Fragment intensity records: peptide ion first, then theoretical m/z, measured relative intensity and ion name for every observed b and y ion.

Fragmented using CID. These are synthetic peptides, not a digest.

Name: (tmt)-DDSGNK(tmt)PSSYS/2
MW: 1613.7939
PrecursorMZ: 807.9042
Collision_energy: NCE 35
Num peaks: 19
345.1971 39 b1+
443.1772 2 y4+
460.2241 100 b2+
538.2928 62 b6++
540.2300 14 y5+
547.2561 8 b3+
586.8192 6 b7++
604.2776 10 b4+
630.3353 21 b8++
673.8513 46 b9++
718.3205 15 b5+
755.3829 85 b10++
897.4879 15 y6+
1011.5308 9 y7+
1068.5522 12 y8+
1075.5784 23 b6+
1155.5844 70 y9+
1172.6312 2 b7+
1270.6113 30 y10+

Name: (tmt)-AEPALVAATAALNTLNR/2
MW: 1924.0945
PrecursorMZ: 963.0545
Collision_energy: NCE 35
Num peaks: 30
301.2073 9 b1+
402.2459 17 y3+
430.2499 50 b2+
503.2936 3 y4+
527.3027 11 b3+
598.3398 23 b4+
617.3365 5 y5+
699.9068 2 y14++
711.4238 38 b5+
730.4206 6 y6+
801.4577 11 y7+
810.4922 35 b6+
872.4948 13 y8+
881.5294 21 b7+
952.5665 4 b8+
973.5425 14 y9+
1044.5796 24 y10+
1053.6141 7 b9+
1115.6167 56 y11+
1124.6512 4 b10+
1195.6884 10 b11+
1214.6852 36 y12+
1308.7725 6 b12+
1327.7692 13 y13+
1398.8064 10 y14+
1422.8154 3 b13+
1495.8591 100 y15+
1523.8630 1 b14+
1624.9017 12 y16+
1750.9901 4 b16+

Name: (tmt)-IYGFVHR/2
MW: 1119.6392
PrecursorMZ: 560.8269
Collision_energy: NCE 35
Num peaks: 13
175.1190 37 y1+
312.1779 7 y2+
343.2543 43 b1+
389.7034 2 y6++
411.2463 4 y3+
473.7710 27 b6++
506.3176 24 b2+
563.3391 2 b3+
615.3362 28 y5+
710.4075 37 b4+
778.3995 83 y6+
809.4759 100 b5+
946.5348 90 b6+

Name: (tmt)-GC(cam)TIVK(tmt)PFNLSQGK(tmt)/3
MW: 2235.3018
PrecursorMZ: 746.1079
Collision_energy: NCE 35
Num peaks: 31
217.1522 2 y2++
287.1917 3 b1+
376.2757 41 y1+
433.2972 1 y2+
447.2223 11 b2+
548.2700 21 b3+
559.3438 19 b6++
560.3217 4 y8++
561.3558 3 y3+
607.8702 5 b7++
648.3878 2 y4+
661.3541 67 b4+
681.4044 11 b8++
738.9506 56 y9++
760.4225 100 b5+
761.4719 21 y5+
788.4848 34 y10++
794.9679 4 b10++
838.4839 2 b11++
845.0268 14 y11++
875.5148 2 y6+
895.5507 20 y12++
902.5132 2 b12++
931.0239 27 b13++
975.5660 15 y13++
1022.5832 7 y7+
1117.6804 2 b6+
1119.6360 12 y8+
1475.8445 3 b9+
1476.8939 27 y9+
1575.9623 2 y10+

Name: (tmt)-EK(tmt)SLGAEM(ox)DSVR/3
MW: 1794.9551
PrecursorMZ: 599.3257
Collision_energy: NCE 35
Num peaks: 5
361.2194 80 y3+
587.3476 20 b7++
718.3788 100 b9++
719.3821 40 y11++
811.4290 20 b11++

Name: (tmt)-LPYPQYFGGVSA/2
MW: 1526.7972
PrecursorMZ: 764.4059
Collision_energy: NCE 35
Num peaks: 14
333.1768 4 y4+
343.2543 24 b1+
390.1983 8 y5+
537.2667 20 y6+
603.3704 100 b3+
700.3301 36 y7+
828.3887 24 y8+
925.4414 64 y9+
991.5450 48 b6+
1138.6134 28 b7+
1185.5575 20 y11+
1195.6349 8 b8+
1252.6564 24 b9+
1351.7247 8 b10+

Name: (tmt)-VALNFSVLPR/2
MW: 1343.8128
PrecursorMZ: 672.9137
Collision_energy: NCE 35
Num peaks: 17
272.1717 13 y2+
329.2386 37 b1+
385.2558 6 y3+
400.2757 38 b2+
484.3242 6 y4+
513.3598 27 b3+
571.3562 13 y5+
627.4027 35 b4+
718.4246 15 y6+
774.4711 15 b5+
832.4676 36 y7+
861.5032 29 b6+
945.5516 36 y8+
960.5716 38 b7+
1016.5887 100 y9+
1073.6556 44 b8+
1170.7084 6 b9+

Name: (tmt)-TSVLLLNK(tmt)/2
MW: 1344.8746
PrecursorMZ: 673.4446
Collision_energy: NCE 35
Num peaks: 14
331.2179 16 b1+
376.2757 28 y1+
418.2499 33 b2+
490.3187 72 y2+
517.3184 67 b3+
603.4027 91 y3+
630.4024 100 b4+
716.4868 85 y4+
743.4865 96 b5+
829.5709 92 y5+
856.5705 59 b6+
928.6393 24 y6+
970.6135 23 b7+
1015.6713 48 y7+

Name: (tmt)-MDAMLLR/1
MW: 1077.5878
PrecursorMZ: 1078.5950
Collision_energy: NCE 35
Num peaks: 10
361.2107 2 b1+
401.2871 2 y3+
476.2376 19 b2+
532.3276 3 y4+
547.2748 16 b3+
603.3647 100 y5+
678.3152 39 b4+
718.3916 6 y6+
791.3993 66 b5+
904.4833 60 b6+

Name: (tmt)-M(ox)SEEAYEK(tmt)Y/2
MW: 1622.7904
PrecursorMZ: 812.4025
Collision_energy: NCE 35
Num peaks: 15
377.2056 12 b1+
464.2376 5 b2+
516.2660 3 y6++
539.3391 63 y2+
593.2802 17 b3+
668.3817 22 y3+
722.3228 100 b4+
793.3599 12 b5+
831.4450 21 y4+
902.4821 48 y5+
956.4233 11 b6+
1031.5247 34 y6+
1085.4658 36 b7+
1160.5673 14 y7+
1247.5994 38 y8+

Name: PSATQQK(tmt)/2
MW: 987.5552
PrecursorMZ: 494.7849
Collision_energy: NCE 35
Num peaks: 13
185.0921 5 b2+
256.1292 7 b3+
357.1768 11 b4+
376.2757 33 y1+
402.7425 4 y5++
446.2585 6 y6++
485.2354 100 b5+
504.3343 32 y2+
613.2940 6 b6+
632.3929 30 y3+
733.4406 19 y4+
804.4777 10 y5+
891.5097 2 y6+

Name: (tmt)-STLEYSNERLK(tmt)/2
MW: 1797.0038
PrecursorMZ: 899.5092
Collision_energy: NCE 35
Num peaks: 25
317.2022 12 b1+
376.2757 40 y1+
418.2499 12 b2+
489.3598 8 y2+
531.3340 12 b3+
569.8245 48 y7++
634.3458 8 y8++
645.4609 92 y3+
655.3329 56 b9++
660.3766 76 b4+
690.8879 8 y9++
711.8749 16 b10++
741.4117 12 y10++
774.5035 16 y4+
823.4399 20 b5+
888.5464 20 y5+
910.4719 12 b6+
975.5784 40 y6+
1024.5149 8 b7+
1138.6418 100 y7+
1153.5575 48 b8+
1267.6843 60 y8+
1309.6586 24 b9+
1380.7684 8 y9+
1481.8162 16 y10+